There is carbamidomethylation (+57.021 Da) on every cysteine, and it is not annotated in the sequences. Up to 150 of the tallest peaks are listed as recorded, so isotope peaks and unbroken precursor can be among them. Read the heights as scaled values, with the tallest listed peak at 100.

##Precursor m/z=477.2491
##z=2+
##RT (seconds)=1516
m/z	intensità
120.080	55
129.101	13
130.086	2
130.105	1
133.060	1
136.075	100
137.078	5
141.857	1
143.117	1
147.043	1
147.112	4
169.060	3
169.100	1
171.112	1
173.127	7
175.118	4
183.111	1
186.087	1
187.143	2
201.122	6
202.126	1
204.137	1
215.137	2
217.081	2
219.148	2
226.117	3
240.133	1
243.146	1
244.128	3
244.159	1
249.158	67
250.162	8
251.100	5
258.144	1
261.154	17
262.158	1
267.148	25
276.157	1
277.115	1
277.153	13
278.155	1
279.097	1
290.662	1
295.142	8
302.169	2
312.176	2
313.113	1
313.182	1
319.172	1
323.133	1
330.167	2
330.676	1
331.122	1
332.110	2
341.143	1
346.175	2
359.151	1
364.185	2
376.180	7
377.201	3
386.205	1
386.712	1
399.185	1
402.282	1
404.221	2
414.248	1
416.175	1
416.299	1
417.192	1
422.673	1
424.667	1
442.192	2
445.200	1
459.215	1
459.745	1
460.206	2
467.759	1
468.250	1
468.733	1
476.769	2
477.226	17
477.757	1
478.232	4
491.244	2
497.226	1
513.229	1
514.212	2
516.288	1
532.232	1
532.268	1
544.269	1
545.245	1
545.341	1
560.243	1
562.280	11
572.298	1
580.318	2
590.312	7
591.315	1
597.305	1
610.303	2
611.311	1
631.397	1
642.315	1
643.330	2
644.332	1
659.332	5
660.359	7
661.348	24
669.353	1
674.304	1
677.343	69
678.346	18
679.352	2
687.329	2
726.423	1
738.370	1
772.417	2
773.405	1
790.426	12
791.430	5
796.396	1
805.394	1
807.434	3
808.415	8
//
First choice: YLSLTDNK
How sure: 99%
Mods: none | Error: -3.1 ppm | Matched intensity: 62% | Cleavages seen: 6 of 7 | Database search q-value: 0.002 | From protein: WD_REPEATS_REGION domain-containing protein (swd-2.2, Q18403) | Location: 96-103 | Protein's organism: Caenorhabditis elegans | Precursor neutral mass: 952.484 Da
Assigned peaks:
mz,ion
129.101,y1-H2O+
130.086,y1-NH3+
130.105,y1-H2O+ 13C
136.075,imm. Y
137.078,imm. Y 13C
147.112,y1+
173.127,int(LS-CO)
183.111,int(LS-H2O)
187.143,int(LT-CO)
201.122,int(LS)
202.126,int(LS) 13C
215.137,int(LT)
217.081,int(TD)
243.146,y2-H2O+
244.128,y2-NH3+
249.158,a2+
250.162,a2+ 13C
261.154,y2+
262.158,y2+ 13C
277.153,b2+
278.155,b2+ 13C
302.169,int(SLT)
313.113,int(TDN-H2O)
330.167,y6-H2O++
331.122,int(TDN)
346.175,b3-H2O+
359.151,y3-NH3+
364.185,b3+
376.180,y3+
386.712,y7-H2O++
417.192,int(SLTD)
459.215,y4-H2O+
460.206,y4-NH3+
468.733,prec-NH3++
572.298,y5-H2O+
590.312,y5+
591.315,y5+ 13C
659.332,y6-H2O+
677.343,y6+
678.346,y6+ 13C
679.352,y6+ 13C2
772.417,y7-H2O+
773.405,y7-NH3+
790.426,y7+
791.430,y7+ 13C

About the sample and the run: Species: Caenorhabditis elegans. Enzyme used for proteolysis: trypsin. For these measurements the instrument was Orbitrap Exploris 480 and fragmentation was done by HCD.